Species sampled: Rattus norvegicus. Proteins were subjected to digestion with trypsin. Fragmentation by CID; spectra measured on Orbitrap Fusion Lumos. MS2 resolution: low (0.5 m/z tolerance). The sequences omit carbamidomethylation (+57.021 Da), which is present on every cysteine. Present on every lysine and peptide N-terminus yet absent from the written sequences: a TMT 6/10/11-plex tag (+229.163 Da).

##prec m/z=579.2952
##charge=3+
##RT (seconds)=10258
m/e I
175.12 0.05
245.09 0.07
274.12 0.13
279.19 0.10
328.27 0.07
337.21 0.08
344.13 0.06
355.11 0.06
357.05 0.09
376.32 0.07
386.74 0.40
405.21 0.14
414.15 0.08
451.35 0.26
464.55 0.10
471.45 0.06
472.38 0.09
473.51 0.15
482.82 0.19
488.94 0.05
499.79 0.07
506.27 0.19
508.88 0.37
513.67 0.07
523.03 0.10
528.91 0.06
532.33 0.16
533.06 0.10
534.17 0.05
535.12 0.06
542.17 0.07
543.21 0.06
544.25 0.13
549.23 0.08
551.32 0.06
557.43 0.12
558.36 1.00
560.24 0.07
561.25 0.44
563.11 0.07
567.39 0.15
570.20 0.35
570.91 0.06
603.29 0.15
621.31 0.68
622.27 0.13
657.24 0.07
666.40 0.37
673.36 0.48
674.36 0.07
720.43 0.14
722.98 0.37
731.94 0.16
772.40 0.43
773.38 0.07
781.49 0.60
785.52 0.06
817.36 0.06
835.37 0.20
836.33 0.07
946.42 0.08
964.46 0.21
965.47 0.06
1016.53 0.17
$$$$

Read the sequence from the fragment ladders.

Precursor (3+) at m/z 579.2952: neutral mass 1734.864 Da.

Reading from the C-terminal end, the y series starts at water plus a proton (19.018):
y1 175.12: +156.10 = R
y2 274.12: +99.00 = V
y3 405.21: +131.09 = M
y4 506.27: +101.06 = T
y5 621.31: +115.04 = D
y6 720.43: +99.12 = V
y7 835.37: +114.94 = D
y8 964.46: +129.09 = E
How far from the last y ion to MH+? 771.41 = a gap, not read here

b ladder, starting at 1.007 for a proton, read from the N-terminus:
b? 560.24: +559.23 = a gap, not read here
b? 673.36: +113.12 = L/I
b? 772.40: +99.04 = V
b? 1016.53: +244.13 = a gap consistent with D + E, or F + P, or L/I + M, or M(+15.99) + P

These steps get as far as [gap 559.23]LVEDVDTMVR, leaving the gaps open. Mass does not tell L from I, so L stands for either.

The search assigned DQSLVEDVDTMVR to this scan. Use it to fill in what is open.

559.23: (tmt)-DQS, 559.280 by calculation
Calculated mass 1734.866 Da; observed 1734.864 Da.

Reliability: near certain, 99%
Marked peaks:
| m/z | ion |
|---|---|
| 175.12 | y_1 |
| 274.12 | y_2 |
| 337.21 | b_4^2 |
| 386.74 | b_5^2 |
| 405.21 | y_3 |
| 451.35 | b_6^2 |
| 482.82 | y_8^2 |
| 499.79 | b_7-18^2 |
| 506.27 | y_4 |
| 508.88 | b_7^2 |
| 532.33 | a_3 or y_9^2 |
| 549.23 | b_8-18^2 |
| 558.36 | b_8^2 |
| 560.24 | b_3 |
| 603.29 | y_5-18 |
| 621.31 | y_5 |
| 622.27 | y_5 M+1 |
| 666.40 | b_10^2 |
| 673.36 | b_4 |
| 674.36 | b_4 M+1 |
| 720.43 | y_6 |
| 722.98 | b_11-18^2 |
| 731.94 | b_11^2 |
| 772.40 | b_5 |
| 773.38 | b_5 M+1 |
| 781.49 | b_12^2 |
| 817.36 | y_7-18 |
| 835.37 | y_7 |
| 836.33 | y_7 M+1 |
| 946.42 | y_8-18 |
| 964.46 | y_8 |
| 965.47 | y_8 M+1 |
| 1016.53 | b_7 |